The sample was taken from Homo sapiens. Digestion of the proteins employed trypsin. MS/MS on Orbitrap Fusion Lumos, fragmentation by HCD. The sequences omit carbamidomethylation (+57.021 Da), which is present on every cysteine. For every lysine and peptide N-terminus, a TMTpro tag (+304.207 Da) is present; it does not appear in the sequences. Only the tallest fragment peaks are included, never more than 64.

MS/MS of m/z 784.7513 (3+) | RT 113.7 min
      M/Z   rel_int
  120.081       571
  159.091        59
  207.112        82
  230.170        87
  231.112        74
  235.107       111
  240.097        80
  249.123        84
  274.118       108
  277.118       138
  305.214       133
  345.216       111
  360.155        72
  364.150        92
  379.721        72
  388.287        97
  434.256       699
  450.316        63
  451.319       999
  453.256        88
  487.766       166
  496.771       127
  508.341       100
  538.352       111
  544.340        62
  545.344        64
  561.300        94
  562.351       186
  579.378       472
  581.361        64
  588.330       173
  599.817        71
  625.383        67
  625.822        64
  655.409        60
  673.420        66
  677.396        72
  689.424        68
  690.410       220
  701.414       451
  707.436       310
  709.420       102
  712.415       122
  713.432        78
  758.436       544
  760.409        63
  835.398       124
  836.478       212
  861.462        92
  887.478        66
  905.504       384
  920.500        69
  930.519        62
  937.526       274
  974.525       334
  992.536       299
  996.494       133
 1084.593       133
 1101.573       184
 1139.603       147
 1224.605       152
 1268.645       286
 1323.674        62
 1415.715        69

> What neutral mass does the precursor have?
First m/z − 1.00728, then × 3: 2351.232 Da.

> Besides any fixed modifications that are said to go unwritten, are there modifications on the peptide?
Negative.

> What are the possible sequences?
1. EPGLGFSFEFTEQQK | 99%

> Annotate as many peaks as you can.
* 451.32 = y1
* 434.26 = b1
* 120.08 = imm. F
* 758.44 = b5
* 579.38 = y2
* 701.41 = b4
* 905.50 = b6
* 974.53 = b7-18
* 707.44 = y3
* 992.54 = b7
* 1268.65 = b9
* 937.53 = y5
* 690.41 = y3-17
* 836.48 = y4
* 562.35 = y2-17
* 588.33 = b3
* 1139.60 = b8
* 277.12 = internal FE
* 305.21 = tag ion
* 1084.59 = y6
* 235.11 = internal FS
* 364.15 = internal SFE
* 249.12 = internal FT
* 207.11 = internal FS-28
* 231.11 = internal FT-18
* 920.50 = y5-17
* 1415.72 = b10
* 689.42 = y3-18
* 673.42 = a4

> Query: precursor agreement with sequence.
Expected m/z 784.7504; deviation +1.1 ppm.

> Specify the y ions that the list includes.
y1, y2, y3, y4, y5 and y6.

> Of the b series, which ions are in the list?
b1, b3, b4, b5, b6, b7, b8, b9 and b10.

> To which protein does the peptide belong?
Medium-chain specific acyl-CoA dehydrogenase, mitochondrial (ACADM, P11310), residues 32 to 46.